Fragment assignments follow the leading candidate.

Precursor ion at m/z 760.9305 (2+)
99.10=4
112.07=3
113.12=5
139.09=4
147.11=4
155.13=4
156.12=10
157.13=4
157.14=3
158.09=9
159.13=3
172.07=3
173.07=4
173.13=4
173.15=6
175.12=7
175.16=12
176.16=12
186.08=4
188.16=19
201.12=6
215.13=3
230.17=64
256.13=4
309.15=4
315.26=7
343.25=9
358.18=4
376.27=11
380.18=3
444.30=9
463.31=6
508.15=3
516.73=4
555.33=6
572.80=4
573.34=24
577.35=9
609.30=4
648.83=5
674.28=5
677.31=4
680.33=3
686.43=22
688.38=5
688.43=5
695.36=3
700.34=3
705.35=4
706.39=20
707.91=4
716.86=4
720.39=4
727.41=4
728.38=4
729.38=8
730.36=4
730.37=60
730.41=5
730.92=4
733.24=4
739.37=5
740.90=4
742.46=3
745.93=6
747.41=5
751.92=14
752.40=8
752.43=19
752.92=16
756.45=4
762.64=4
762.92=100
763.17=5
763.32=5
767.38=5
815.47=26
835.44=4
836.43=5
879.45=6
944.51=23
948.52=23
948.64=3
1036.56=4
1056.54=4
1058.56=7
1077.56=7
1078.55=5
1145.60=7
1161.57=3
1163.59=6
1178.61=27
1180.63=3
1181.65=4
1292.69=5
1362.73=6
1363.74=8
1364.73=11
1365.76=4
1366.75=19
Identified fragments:
376.27  y1
463.31  y2
577.35  y3
706.39  y4
835.44  y5
948.52  y6
1077.56  y7
1178.61  y8
343.25  b1
444.30  b2
573.34  b3
686.43  b4
815.47  b5
944.51  b6
1058.56  b7
1145.60  b8
688.38  y4-18
1161.57  y8-17
555.33  b3-18
315.26  a1
751.92  parent-18(2+)
230.17  whole tag
Match: [TMT6plex]-LTELEENSK[TMT6plex]
Probability correct: 99%
Theoretical neutral mass: 1519.8499 Da; Error: -2.3 ppm; Intensity explained: 37%; Backbone bonds with an ion: 8 of 8; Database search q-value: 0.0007; Protein match: Mu1-adaptin (HaLaN_06750, A0A699YPU0); Residues the ladder does not order: none

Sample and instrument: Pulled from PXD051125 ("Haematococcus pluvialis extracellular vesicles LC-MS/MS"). Sample details: organism: Haematococcus pluvialis; material: extracellular vesicles from culture medium; treatment: high light (350 µmol/m2/s) and sodium acetate (45 mM) stress; extract: exosome protein extraction kit, tryptic peptides; method: TMT labelling, HPLC fractionation, LC-MS/MS. Protease used: trypsin.